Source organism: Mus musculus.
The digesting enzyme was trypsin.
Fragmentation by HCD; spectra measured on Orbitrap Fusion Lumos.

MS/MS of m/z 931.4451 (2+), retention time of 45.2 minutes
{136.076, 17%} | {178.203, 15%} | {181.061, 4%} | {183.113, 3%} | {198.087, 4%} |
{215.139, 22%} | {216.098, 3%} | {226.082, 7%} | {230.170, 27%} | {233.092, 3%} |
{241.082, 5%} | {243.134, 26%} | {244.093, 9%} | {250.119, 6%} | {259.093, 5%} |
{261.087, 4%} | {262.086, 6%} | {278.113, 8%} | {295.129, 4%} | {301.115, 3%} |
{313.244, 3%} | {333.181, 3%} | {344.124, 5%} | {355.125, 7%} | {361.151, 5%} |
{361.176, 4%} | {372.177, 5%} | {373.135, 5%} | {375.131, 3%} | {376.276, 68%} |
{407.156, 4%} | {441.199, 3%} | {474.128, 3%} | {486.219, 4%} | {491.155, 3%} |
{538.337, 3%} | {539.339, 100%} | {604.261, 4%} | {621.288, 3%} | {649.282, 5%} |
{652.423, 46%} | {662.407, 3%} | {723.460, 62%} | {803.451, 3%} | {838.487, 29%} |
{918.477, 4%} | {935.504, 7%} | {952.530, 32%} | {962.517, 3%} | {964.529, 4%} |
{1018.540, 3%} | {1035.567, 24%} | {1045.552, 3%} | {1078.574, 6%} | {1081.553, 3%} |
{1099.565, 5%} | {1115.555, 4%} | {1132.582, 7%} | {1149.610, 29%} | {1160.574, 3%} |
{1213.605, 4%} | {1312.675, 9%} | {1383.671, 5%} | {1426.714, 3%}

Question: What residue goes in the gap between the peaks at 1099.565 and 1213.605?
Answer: Gap: 114.040 | Match: asparagine (N) | Residue mass: 114.043

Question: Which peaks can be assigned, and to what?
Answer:
376.276	y1
539.339	y2
652.423	y3
723.460	y4
838.487	y5
952.530	y6
1099.565	y7
1213.605	y8
243.134	b2
372.177	b3
486.219	b4
649.282	b5
935.504	y6-NH3
1035.567	y7-CH4SO
1081.553	y7-H2O
1149.610	y8-CH4SO
1312.675	y9-CH4SO
1426.714	y10-CH4SO
215.139	a2
621.288	a5
216.098	EN-CO internal
226.082	EN-H2O internal
241.082	EE-H2O internal
244.093	EN internal
250.119	NY-CO internal
259.093	EE internal
262.086	NM(+15.99) internal
278.113	NY internal
301.115	NDA internal
355.125	EEN-H2O internal
373.135	EEN internal
407.156	ENY internal
491.155	NM(+15.99)ND internal
136.076	Y immonium
230.170	intact tag

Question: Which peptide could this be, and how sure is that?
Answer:
- LEENYNM(+15.99)NDALYK(+229.16) (99%)

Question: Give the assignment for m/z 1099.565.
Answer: m/z 1099.565 is assigned as y7, that is, the last 7 residues (MNDALYK), charge 1+.

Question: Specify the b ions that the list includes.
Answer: b2, b3, b4 and b5.